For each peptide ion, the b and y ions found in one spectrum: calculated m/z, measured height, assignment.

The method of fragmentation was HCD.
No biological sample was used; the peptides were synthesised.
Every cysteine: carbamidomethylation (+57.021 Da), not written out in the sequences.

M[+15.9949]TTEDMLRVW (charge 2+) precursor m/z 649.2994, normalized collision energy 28
205.097 → 88 y1
249.090 → 65 b2
304.166 → 17 y2
350.138 → 9 b3
460.267 → 35 y3
479.181 → 4 b4
497.720 → 20 b8(2+)
525.258 → 2 y8(2+)
547.254 → 14 b9(2+)
573.351 → 29 y4
594.208 → 7 b5
704.391 → 33 y5
725.248 → 2 b6
819.418 → 62 y6
838.332 → 2 b7
948.461 → 62 y7
994.433 → 12 b8
1049.508 → 100 y8
1150.556 → 21 y9

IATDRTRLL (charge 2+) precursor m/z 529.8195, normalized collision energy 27
132.102 → 4 y1
185.128 → 11 b2
245.186 → 3 y2
286.176 → 6 b3
329.722 → 50 y5(2+)
387.235 → 2 y6(2+)
407.730 → 21 b7(2+)
437.759 → 3 y7(2+)
464.272 → 9 b8(2+)
473.277 → 100 y8(2+)
502.335 → 4 y4

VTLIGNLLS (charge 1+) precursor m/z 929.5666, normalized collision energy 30
314.207 → 59 b3
427.292 → 31 b4
598.356 → 65 b6
711.440 → 100 b7

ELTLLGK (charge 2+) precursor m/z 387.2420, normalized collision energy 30
147.113 → 16 y1
204.134 → 100 y2
215.655 → 1 y4(2+)
243.134 → 9 b2
266.179 → 3 y5(2+)
317.218 → 88 y3
430.302 → 29 y4
531.350 → 51 y5
644.434 → 4 y6

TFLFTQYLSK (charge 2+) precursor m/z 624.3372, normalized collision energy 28
147.113 → 14 y1
234.145 → 12 y2
249.123 → 92 b2
347.229 → 6 y3
362.207 → 28 b3
500.279 → 4 y8(2+)
510.292 → 11 y4
573.813 → 4 y9(2+)
638.351 → 9 y5
739.398 → 42 y6
886.467 → 74 y7
999.551 → 100 y8

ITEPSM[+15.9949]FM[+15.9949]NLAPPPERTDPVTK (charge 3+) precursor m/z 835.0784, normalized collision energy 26
147.113 → 4 y1
215.139 → 14 b2
248.160 → 10 y2
344.182 → 4 b3
408.732 → 3 y7(2+)
444.282 → 51 y4
570.306 → 14 y10(2+)
618.833 → 100 y11(2+)
654.351 → 16 y12(2+)
710.893 → 4 y13(2+)
767.915 → 7 y14(2+)
841.433 → 3 y15(2+)
914.967 → 12 y16(2+)
988.484 → 3 y17(2+)
1030.477 → 2 b18(2+)
1032.000 → 5 y18(2+)
1042.553 → 3 y9
1080.527 → 51 y19(2+)
1083.448 → 5 b9
1139.605 → 8 y10
1145.048 → 11 y20(2+)
1195.572 → 7 y21(2+)
1236.658 → 40 y11
1267.570 → 4 b11
1307.695 → 5 y12

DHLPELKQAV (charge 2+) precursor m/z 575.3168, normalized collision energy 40
118.086 → 4 y1
189.123 → 2 y2
253.093 → 100 b2
317.182 → 2 y3
366.177 → 30 b3
445.277 → 4 y4
558.361 → 2 y5
592.273 → 2 b5
705.357 → 1 b6
784.456 → 3 y7

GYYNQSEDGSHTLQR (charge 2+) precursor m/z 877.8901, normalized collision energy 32
175.119 → 27 y1
221.092 → 25 b2
303.178 → 25 y2
384.155 → 16 b3
416.262 → 21 y3
498.198 → 15 b4
517.309 → 34 y4
626.257 → 10 b5
654.368 → 28 y5
686.316 → 25 y12(2+)
741.400 → 17 y6
767.848 → 21 y13(2+)
798.422 → 86 y7
913.449 → 45 y8
1042.491 → 36 y9
1129.523 → 100 y10
1257.582 → 26 y11
1339.519 → 5 b12
1371.625 → 31 y12
1534.688 → 7 y13

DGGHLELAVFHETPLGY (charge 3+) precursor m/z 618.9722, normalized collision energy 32
182.081 → 100 y1
239.103 → 82 y2
352.187 → 2 y3
367.136 → 14 b4
449.239 → 7 y4
480.220 → 14 b5
550.287 → 1 y5
588.793 → 20 b11(2+)
609.263 → 13 b6
653.315 → 44 b12(2+)
703.839 → 98 b13(2+)
722.347 → 10 b7
752.365 → 17 b14(2+)
793.384 → 13 b8
808.907 → 12 b15(2+)
837.418 → 11 b16(2+)
892.452 → 12 b9
1039.521 → 12 b10
1176.580 → 2 b11
1406.670 → 2 b13

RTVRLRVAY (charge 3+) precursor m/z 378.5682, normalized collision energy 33
182.081 → 100 y1
253.118 → 25 y2
257.166 → 30 b4(2+)
258.156 → 19 b2
313.708 → 5 b5(2+)
357.224 → 19 b3
391.759 → 16 b6(2+)
438.774 → 25 y7(2+)
441.293 → 7 b7(2+)
476.812 → 9 b8(2+)
489.298 → 79 y8(2+)
508.288 → 12 y4
621.372 → 32 y5
626.410 → 4 b5
876.541 → 2 y7

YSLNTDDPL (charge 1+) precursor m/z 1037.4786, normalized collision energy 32
229.155 → 100 y2
251.103 → 34 b2
344.182 → 10 y3
478.230 → 13 b4
694.304 → 15 b6
809.331 → 14 b7

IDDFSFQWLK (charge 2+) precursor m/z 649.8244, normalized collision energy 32
147.113 → 31 y1
229.118 → 71 b2
260.197 → 20 y2
344.145 → 80 b3
446.276 → 55 y3
478.255 → 1 y7(2+)
491.214 → 3 b4
574.335 → 24 y4
578.246 → 2 b5
721.403 → 37 y5
725.314 → 1 b6
808.435 → 92 y6
853.373 → 2 b7
955.504 → 44 y7
1039.452 → 4 b8
1070.531 → 89 y8
1185.557 → 100 y9